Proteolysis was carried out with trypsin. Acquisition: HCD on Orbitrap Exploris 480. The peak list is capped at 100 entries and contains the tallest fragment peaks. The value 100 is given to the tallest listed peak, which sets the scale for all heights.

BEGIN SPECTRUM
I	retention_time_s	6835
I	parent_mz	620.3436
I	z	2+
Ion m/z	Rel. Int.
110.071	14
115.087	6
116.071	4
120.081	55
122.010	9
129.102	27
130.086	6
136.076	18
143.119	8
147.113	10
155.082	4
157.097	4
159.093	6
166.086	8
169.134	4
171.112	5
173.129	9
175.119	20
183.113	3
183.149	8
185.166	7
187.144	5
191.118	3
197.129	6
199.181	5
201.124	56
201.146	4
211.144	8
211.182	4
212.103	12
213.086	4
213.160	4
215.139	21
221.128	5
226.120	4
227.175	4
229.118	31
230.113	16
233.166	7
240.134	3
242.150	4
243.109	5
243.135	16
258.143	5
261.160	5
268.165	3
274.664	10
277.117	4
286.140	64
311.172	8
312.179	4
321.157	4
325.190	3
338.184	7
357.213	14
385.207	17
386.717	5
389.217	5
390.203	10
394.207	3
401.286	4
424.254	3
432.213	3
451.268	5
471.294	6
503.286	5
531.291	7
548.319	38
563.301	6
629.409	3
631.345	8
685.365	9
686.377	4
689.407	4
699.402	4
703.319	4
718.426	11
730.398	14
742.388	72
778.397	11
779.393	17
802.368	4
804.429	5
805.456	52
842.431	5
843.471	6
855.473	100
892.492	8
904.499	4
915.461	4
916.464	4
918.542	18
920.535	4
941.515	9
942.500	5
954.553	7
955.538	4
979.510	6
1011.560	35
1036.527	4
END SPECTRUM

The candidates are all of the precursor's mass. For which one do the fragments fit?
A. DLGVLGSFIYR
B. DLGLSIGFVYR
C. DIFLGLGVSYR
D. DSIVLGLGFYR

Answer: A
The number of matched b and y ions is 11 for A, 6 for B, 4 for C and 2 for D.

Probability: 99%
Matched peaks: 120.081 [immonium F], 129.102 [internal GV-CO], 136.076 [immonium Y], 143.119 [internal LG-CO], 157.097 [internal GV], 171.112 [internal LG], 175.119 [y1], 185.166 [internal VL-CO], 201.124 [a2], 213.160 [internal VL], 229.118 [b2], 233.166 [internal FI-CO], 258.143 [a3], 261.160 [internal FI], 286.140 [b3], 321.157 [y2-NH3], 338.184 [y2], 357.213 [a4], 385.207 [b4], 451.268 [y3], 685.365 [y5], 742.388 [y6], 855.473 [y7], 954.553 [y8], 1011.560 [y9]